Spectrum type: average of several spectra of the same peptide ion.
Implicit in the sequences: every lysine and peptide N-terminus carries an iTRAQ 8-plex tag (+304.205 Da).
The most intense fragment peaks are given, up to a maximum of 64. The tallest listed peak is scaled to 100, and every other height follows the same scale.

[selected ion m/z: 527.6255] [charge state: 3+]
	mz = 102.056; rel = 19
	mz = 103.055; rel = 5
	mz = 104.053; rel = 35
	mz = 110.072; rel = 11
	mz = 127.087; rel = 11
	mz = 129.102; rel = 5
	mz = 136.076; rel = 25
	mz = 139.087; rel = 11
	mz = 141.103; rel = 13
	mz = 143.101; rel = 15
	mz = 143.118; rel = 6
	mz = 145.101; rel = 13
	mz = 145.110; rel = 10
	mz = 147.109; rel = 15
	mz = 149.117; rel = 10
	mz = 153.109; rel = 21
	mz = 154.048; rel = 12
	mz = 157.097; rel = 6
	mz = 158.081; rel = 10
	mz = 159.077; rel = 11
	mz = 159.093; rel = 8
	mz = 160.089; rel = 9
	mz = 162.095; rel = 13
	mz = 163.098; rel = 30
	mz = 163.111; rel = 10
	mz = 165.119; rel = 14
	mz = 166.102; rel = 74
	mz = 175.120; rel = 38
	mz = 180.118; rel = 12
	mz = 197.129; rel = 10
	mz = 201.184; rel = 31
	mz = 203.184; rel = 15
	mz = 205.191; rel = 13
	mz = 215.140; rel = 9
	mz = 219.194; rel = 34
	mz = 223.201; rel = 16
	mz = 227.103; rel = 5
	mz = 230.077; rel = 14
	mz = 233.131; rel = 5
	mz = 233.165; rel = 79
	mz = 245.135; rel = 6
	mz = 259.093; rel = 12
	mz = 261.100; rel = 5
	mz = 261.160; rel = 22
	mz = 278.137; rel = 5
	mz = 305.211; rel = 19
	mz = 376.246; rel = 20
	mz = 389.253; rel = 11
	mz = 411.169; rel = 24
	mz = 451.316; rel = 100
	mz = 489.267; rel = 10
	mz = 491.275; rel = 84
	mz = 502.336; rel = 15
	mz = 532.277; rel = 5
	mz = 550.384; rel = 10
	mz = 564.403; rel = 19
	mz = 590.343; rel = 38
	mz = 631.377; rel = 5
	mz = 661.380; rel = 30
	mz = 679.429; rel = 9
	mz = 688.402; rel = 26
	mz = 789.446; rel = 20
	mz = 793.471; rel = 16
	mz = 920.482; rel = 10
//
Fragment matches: 175.120 y1+ +R, 389.253 y3+ +TL, 502.336 y4+ +I, 631.377 y5+ +E, 688.402 y6+ +G, 789.446 y7+ +T, 920.482 y8+ +M, 376.246 b1+ +A, 491.275 b2+ +D, 590.343 b3+ +V, 661.380 b4+ +A, 102.056 E immonium, 104.053 M immonium, 305.211 intact tag
ID: ADVAMTGEITLR (very high)
Formula: C60[13C]7H117N18[15N]O22S
Source protein: Lon protease (lon, P0A9M0)
Position in protein: 699-710
Taxon: Escherichia coli

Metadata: Sample source (organism): Escherichia coli. Note that fragmentation was by HCD.